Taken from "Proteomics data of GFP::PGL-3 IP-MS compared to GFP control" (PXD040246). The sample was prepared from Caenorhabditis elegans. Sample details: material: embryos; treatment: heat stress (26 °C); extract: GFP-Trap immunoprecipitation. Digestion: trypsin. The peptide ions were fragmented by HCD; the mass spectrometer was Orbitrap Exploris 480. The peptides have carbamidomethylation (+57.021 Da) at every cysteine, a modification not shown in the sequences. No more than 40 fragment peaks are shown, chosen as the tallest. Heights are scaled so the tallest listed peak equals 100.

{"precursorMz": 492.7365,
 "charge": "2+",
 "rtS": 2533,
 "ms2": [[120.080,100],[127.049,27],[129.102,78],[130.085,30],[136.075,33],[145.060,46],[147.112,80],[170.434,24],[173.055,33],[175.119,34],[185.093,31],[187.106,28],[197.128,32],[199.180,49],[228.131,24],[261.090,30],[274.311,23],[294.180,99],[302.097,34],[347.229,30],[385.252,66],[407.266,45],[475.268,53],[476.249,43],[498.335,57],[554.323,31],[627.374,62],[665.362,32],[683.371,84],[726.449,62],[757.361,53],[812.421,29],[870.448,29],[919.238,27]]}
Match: DGEEFLFK
Confidence: 0.99
Precursor error: -1.6 ppm
Matched intensity: 47%
Bonds covered: 6 of 7
Residues whose order the peaks leave open: D1-G2
Peaks accounted for: [(147.112, "y1"), (294.180, "y2"), (407.266, "y3"), (554.323, "y4"), (683.371, "y5"), (812.421, "y6"), (173.055, "b2"), (302.097, "b3"), (129.102, "y1-H2O"), (130.085, "y1-NH3"), (665.362, "y5-H2O"), (145.060, "a2"), (120.080, "imm. F")]